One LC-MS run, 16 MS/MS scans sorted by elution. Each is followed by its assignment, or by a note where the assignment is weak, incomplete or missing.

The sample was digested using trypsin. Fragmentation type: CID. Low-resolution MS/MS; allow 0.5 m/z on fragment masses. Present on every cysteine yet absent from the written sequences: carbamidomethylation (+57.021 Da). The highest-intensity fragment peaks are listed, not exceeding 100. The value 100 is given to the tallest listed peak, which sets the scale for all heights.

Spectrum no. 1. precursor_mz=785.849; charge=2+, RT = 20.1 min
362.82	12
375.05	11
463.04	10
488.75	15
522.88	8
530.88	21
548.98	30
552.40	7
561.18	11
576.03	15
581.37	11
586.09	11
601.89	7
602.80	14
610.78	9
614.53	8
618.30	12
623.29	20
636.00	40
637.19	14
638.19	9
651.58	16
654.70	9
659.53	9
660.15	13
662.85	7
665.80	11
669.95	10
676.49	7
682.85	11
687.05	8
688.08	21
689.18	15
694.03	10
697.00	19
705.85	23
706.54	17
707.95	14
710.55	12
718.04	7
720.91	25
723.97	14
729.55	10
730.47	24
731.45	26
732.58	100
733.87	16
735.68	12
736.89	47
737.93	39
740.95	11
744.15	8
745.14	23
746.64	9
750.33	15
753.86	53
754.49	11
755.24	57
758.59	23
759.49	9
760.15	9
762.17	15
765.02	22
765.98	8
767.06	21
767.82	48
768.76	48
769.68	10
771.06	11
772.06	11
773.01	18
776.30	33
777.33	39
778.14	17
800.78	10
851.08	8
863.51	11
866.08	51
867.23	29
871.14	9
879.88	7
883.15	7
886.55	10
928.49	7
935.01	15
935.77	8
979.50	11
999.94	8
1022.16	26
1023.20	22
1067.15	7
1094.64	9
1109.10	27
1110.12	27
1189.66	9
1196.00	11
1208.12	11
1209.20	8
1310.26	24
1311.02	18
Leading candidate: LM(+15.99)NSSGVTESGESEK, possible
Fragment matches:
362.82 y3
375.05 b3
530.88 b5-H2O or y5-H2O
548.98 y5 or b5
636.00 y6
637.19 y6 iso1
687.05 b7-H2O
688.08 b7-NH3
765.02 y7
765.98 y7 iso1
866.08 y8
867.23 y8 iso1
1022.16 y10 or b10
1109.10 y11
1310.26 y13

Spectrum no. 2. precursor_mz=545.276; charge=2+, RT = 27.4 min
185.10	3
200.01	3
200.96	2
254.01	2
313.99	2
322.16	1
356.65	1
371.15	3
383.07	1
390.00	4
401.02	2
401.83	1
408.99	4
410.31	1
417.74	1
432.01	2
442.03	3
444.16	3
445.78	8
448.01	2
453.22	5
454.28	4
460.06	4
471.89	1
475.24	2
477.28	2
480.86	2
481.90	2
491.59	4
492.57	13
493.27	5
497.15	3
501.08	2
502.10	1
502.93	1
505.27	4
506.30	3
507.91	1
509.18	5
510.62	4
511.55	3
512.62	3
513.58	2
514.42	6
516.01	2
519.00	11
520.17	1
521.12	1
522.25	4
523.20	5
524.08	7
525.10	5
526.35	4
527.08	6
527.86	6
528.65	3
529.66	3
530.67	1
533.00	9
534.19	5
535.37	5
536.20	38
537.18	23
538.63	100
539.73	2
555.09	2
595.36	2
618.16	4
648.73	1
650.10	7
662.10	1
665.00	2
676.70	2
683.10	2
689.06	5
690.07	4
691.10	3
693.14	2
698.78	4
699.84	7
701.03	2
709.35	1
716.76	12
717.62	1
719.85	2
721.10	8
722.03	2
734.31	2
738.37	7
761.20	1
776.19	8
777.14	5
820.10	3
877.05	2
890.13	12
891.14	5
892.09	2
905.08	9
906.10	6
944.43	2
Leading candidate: EALKEEDQK, possible / ALESADLGGEK, unlikely
More than one peptide fits the precursor and some of the fragments.
Fragment matches (top candidate):
519.00 y4
520.17 y4 iso1
536.20 precursor-H2O^2

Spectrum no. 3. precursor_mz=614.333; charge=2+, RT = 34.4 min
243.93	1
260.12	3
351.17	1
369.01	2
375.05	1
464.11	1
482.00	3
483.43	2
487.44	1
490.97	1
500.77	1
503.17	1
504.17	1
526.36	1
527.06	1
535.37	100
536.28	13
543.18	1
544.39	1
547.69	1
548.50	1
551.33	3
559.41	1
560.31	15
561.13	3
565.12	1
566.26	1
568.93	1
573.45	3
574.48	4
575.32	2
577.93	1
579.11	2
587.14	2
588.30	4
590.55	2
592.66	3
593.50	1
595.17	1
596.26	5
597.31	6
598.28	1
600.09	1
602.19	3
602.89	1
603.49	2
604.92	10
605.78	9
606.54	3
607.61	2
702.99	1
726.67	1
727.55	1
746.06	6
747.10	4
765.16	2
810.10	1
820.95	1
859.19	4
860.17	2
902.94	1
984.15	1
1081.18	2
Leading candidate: SAPIIENQDLK, probable
Monoisotopic mass: 1226.6507 Da
Fragment matches:
260.12 y2
482.00 b5
535.37 y9^2
604.92 precursor-H2O^2
746.06 y6
859.19 y7
860.17 y7 iso1
1081.18 b10

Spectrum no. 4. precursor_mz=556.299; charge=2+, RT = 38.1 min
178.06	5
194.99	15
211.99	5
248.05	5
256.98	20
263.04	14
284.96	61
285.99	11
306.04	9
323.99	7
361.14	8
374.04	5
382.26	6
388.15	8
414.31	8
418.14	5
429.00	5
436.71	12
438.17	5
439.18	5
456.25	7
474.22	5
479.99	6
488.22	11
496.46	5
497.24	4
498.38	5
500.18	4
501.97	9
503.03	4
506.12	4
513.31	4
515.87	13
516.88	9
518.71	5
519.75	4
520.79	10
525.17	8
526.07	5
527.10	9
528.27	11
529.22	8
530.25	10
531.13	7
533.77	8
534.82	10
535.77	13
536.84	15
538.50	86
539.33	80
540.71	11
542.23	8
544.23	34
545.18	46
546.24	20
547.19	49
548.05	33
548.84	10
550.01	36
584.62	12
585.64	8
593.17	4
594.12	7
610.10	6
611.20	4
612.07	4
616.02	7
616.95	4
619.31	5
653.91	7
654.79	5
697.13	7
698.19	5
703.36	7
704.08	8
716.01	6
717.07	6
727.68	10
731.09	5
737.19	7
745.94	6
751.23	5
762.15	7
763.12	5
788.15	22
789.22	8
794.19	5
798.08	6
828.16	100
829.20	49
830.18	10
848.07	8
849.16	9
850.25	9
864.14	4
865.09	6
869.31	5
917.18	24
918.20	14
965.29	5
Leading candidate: GHEGWAILTK, probable
Monoisotopic mass: 1110.5822 Da
Fragment matches:
194.99 b2
248.05 y2
306.04 b3-H2O
323.99 b3
361.14 y3
474.22 y4
527.10 y5-H2O
545.18 y5
546.24 y5 iso1
547.19 precursor-H2O^2
751.23 b7
788.15 y7
789.22 y7 iso1
864.14 b8
917.18 y8
918.20 y8 iso1
965.29 b9

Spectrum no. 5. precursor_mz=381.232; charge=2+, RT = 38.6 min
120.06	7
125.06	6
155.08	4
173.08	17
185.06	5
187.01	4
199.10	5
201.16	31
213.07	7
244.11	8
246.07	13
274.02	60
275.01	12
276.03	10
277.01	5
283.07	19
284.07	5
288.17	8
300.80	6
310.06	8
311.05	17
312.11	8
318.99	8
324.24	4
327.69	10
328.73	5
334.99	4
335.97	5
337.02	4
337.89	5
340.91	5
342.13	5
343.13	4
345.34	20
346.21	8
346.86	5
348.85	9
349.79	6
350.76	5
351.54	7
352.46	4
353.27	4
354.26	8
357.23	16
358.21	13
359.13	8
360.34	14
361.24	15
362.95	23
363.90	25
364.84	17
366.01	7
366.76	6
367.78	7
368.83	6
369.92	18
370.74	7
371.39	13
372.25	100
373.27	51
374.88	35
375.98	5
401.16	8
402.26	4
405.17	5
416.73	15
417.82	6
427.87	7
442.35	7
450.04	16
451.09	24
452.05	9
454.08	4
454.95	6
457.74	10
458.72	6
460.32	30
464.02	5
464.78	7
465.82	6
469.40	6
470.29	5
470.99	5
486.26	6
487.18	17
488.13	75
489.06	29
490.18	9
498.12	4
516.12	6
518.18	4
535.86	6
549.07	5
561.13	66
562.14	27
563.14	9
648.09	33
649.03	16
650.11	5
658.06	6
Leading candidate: no reliable match

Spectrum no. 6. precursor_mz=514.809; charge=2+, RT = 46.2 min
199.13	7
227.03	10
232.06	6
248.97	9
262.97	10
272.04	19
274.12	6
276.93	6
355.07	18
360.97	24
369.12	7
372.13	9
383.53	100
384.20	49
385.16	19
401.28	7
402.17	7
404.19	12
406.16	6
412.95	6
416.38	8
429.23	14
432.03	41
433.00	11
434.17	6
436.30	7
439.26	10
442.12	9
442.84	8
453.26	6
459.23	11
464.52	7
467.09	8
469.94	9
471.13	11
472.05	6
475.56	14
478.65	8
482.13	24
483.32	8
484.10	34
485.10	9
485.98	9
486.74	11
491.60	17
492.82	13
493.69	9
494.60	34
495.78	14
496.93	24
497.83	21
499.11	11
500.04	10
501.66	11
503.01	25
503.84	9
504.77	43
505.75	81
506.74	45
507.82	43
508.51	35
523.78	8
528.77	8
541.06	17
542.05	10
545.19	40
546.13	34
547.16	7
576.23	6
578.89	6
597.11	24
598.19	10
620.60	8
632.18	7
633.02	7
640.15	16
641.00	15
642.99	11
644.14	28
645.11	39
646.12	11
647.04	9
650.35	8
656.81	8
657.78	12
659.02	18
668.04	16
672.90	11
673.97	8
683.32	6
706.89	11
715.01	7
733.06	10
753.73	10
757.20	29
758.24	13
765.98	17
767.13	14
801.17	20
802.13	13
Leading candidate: TGVIILAEGR, unlikely
Fragment matches:
232.06 y2
360.97 y3
432.03 y4
433.00 y4 iso1
484.10 b5
485.10 b5 iso1
505.75 precursor-H2O^2
545.19 y5
650.35 b7-H2O

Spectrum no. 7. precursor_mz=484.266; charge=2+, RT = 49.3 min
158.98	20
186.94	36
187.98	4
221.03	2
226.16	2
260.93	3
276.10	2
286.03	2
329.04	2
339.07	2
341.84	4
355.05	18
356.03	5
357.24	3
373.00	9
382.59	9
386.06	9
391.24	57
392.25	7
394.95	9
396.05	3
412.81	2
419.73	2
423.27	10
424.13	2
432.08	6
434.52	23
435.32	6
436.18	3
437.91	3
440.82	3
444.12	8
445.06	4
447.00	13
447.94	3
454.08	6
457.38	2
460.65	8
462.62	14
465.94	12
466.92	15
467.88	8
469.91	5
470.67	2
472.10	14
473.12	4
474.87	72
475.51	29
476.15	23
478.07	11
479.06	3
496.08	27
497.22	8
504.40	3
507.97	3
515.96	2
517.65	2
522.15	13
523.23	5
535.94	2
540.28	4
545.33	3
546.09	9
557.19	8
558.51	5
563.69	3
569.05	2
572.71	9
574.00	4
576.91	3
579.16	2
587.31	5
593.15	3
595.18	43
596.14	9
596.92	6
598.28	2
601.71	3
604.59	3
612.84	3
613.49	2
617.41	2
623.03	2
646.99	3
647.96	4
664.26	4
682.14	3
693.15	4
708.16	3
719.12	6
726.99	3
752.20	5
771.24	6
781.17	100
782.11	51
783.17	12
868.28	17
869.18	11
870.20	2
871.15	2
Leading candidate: VSWVTTFK, likely
Fragment matches:
186.94 b2
355.05 b3-H2O
356.03 b3-H2O iso1
373.00 b3
391.24 y6^2
394.95 y3
396.05 y3 iso1
434.52 y7^2
454.08 b4-H2O
472.10 b4
473.12 b4 iso1
474.87 precursor-H2O^2
478.07 y4-H2O
496.08 y4
497.22 y4 iso1
595.18 y5
596.14 y5 iso1
781.17 y6
782.11 y6 iso1
868.28 y7
869.18 y7 iso1

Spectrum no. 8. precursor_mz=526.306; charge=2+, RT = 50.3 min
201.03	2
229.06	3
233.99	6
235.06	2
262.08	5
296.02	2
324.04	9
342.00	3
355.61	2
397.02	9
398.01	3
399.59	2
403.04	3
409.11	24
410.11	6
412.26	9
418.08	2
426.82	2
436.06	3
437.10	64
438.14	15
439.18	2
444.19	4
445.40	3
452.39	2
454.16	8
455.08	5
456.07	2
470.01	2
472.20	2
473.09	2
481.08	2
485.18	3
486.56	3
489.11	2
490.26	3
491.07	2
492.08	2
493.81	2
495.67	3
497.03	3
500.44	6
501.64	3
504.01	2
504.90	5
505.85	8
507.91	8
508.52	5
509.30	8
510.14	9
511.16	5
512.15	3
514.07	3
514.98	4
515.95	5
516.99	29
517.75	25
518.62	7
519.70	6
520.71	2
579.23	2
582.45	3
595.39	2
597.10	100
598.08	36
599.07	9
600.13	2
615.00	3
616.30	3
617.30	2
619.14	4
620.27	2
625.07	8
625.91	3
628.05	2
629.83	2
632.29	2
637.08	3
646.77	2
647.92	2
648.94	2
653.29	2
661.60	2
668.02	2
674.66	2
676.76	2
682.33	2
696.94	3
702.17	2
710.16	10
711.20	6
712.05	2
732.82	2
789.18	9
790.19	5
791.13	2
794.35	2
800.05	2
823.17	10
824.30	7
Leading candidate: EVLISLYSK, likely
Fragment matches:
229.06 b2
233.99 y2
324.04 b3-H2O
342.00 b3
397.02 y3
398.01 y3 iso1
412.26 y7^2
437.10 b4-H2O
438.14 b4-H2O iso1
510.14 y4
516.99 precursor-H2O^2
597.10 y5
598.08 y5 iso1
710.16 y6
823.17 y7

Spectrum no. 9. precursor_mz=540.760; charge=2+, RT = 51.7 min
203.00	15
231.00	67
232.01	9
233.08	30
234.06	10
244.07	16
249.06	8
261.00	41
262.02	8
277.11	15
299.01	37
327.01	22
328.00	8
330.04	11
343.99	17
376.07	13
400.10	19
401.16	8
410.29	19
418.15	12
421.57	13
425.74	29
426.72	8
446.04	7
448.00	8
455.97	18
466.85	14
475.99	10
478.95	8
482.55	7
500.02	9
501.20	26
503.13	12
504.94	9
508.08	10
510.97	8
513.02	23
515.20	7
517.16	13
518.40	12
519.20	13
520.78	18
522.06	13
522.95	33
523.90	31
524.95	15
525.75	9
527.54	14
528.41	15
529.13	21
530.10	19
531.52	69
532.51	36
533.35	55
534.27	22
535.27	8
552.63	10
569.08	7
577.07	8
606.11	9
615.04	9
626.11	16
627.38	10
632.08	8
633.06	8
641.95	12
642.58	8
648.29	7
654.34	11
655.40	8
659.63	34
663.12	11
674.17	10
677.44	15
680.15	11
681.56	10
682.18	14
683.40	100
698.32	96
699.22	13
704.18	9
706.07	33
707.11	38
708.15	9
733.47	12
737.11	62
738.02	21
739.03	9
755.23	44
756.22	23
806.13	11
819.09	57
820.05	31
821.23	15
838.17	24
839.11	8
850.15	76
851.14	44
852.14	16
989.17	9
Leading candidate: TEIGFDGWR, possible
Fragment matches:
203.00 a2
231.00 b2
343.99 b3
400.10 y3-H2O
418.15 y3
425.74 y7^2
515.20 y4-H2O
531.52 precursor-H2O^2
533.35 y4
534.27 y4 iso1
663.12 b6
680.15 y5
737.11 y6
738.02 y6 iso1
850.15 y7
851.14 y7 iso1

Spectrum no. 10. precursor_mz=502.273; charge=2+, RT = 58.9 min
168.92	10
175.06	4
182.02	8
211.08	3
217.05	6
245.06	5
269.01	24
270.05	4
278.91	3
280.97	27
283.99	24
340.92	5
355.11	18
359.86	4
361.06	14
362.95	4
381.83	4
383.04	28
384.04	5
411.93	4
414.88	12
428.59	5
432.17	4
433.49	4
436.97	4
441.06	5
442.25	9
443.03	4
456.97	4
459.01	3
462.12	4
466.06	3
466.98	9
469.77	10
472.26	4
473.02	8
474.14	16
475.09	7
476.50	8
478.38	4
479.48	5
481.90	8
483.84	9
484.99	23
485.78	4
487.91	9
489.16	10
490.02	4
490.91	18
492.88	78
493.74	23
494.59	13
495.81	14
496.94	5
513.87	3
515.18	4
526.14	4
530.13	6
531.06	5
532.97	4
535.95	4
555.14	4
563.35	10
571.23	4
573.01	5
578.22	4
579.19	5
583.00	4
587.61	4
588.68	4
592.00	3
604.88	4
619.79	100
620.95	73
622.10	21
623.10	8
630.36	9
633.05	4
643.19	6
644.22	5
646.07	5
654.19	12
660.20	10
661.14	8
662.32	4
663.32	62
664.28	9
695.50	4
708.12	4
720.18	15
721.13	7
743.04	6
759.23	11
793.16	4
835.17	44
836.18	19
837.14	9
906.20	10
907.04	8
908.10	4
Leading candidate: no reliable match

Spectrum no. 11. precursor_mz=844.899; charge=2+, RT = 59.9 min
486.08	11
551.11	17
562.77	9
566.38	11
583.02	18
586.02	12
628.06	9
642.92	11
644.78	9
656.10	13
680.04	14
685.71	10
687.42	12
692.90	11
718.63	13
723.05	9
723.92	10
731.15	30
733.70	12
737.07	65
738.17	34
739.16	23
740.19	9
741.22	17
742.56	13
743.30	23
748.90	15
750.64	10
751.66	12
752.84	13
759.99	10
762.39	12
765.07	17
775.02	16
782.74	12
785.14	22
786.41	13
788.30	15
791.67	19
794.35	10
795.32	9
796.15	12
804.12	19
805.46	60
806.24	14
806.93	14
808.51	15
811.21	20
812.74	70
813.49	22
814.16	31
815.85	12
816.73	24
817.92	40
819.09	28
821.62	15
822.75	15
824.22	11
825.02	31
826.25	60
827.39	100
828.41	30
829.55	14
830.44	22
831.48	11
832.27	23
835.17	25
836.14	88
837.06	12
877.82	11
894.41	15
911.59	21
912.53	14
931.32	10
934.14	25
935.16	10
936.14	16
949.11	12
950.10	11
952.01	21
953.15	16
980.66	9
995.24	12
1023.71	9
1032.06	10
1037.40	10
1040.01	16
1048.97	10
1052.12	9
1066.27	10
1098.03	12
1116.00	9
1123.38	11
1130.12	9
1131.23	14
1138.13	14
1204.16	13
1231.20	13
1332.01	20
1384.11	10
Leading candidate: GFTEGTM(+15.99)LVGEFAGEK, possible
Fragment matches:
551.11 y5
680.04 y6
737.07 y7
738.17 y7 iso1
835.17 b8-H2O
934.14 b9-H2O
935.16 b9-H2O iso1
949.11 y9

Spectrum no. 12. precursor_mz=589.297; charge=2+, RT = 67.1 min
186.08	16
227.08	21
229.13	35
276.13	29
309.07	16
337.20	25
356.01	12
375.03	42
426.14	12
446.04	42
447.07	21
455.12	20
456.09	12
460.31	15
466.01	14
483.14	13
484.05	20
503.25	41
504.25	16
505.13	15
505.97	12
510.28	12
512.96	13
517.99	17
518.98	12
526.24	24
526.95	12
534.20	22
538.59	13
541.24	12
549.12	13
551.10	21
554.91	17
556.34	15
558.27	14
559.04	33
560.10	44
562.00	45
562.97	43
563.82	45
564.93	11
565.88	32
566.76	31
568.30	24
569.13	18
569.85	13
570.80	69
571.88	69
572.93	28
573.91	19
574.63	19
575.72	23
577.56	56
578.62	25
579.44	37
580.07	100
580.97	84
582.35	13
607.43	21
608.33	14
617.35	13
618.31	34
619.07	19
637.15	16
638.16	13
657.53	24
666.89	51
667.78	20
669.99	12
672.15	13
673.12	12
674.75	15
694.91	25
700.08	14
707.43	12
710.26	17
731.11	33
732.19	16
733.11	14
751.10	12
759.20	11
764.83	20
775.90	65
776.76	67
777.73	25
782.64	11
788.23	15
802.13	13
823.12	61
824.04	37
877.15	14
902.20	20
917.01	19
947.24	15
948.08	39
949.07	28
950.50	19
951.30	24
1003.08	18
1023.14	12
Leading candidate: no reliable match

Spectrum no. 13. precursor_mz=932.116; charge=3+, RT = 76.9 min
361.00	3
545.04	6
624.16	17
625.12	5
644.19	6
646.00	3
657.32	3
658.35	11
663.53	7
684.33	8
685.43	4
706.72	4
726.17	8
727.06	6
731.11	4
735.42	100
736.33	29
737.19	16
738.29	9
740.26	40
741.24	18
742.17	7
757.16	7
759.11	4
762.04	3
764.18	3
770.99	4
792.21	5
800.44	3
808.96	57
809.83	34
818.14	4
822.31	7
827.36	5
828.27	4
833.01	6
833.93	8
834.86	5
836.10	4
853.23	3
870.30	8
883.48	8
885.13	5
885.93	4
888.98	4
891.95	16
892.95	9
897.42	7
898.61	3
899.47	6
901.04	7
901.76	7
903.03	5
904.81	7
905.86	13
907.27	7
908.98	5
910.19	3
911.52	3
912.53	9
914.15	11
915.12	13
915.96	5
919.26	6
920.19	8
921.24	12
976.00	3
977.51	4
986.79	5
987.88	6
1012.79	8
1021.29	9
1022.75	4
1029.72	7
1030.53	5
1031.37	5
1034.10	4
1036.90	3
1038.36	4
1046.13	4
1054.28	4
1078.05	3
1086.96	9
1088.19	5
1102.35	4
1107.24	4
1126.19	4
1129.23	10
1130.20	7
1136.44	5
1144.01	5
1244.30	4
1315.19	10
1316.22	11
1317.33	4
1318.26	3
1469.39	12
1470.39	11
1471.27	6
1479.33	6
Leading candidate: unknown

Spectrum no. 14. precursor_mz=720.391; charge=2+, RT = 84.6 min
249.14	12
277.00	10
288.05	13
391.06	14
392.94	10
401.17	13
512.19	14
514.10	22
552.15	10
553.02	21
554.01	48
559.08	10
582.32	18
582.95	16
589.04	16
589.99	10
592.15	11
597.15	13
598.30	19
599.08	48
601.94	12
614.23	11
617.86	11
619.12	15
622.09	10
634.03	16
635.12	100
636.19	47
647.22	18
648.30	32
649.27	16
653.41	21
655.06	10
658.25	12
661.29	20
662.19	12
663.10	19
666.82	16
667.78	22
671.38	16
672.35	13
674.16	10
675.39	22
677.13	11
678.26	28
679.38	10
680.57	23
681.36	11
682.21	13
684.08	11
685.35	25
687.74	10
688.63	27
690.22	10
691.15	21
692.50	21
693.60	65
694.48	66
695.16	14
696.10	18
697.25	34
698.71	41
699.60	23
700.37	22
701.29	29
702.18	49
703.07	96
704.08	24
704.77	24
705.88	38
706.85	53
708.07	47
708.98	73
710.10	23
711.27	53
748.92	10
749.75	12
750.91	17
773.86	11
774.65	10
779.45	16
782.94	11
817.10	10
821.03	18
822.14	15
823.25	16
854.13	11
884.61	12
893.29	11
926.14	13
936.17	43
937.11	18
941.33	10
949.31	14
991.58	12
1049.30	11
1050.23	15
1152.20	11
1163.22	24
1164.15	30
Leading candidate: YLNLDCFLILR, likely
Fragment matches:
249.14 a2
277.00 b2
288.05 y2
391.06 b3
401.17 y3
661.29 y5
711.27 precursor-H2O^2
779.45 b6
936.17 y7
937.11 y7 iso1

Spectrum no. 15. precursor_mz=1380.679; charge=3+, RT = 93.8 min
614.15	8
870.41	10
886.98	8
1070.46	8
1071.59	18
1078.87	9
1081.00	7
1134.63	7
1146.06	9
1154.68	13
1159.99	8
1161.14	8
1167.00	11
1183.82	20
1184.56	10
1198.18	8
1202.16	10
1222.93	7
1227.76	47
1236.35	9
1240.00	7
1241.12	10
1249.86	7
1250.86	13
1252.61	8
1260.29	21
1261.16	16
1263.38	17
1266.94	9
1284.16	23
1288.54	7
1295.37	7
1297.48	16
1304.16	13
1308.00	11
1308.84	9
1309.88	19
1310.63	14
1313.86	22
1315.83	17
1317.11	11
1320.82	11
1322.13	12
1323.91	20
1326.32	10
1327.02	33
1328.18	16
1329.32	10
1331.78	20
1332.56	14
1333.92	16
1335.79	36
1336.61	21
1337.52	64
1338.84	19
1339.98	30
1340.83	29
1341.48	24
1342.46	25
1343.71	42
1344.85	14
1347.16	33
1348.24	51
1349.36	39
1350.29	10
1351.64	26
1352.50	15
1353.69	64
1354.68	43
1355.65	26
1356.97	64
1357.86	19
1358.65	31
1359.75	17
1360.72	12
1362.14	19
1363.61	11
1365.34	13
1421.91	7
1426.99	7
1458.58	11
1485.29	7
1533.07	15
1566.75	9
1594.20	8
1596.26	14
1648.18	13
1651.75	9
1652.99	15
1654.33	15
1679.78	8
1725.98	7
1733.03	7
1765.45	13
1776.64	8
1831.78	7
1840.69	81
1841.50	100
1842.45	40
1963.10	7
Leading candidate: no confident match

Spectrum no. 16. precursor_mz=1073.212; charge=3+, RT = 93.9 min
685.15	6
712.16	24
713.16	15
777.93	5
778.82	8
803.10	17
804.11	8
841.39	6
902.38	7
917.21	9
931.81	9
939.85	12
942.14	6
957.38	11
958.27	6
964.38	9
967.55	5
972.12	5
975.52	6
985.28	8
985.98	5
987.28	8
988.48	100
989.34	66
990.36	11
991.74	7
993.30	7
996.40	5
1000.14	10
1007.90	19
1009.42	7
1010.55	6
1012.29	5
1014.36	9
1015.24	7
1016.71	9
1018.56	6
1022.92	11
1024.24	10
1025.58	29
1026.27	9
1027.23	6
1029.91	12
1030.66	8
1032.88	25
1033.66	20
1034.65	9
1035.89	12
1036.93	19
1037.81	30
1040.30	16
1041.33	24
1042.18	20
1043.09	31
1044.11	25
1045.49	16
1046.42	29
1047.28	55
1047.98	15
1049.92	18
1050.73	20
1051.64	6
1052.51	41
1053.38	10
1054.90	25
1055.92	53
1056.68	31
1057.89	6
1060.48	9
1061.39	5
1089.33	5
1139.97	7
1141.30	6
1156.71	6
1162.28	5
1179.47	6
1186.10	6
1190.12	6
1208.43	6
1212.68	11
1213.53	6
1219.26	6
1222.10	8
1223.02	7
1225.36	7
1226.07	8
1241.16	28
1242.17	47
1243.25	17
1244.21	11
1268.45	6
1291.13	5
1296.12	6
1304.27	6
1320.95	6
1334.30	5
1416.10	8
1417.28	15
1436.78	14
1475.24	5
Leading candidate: no confident match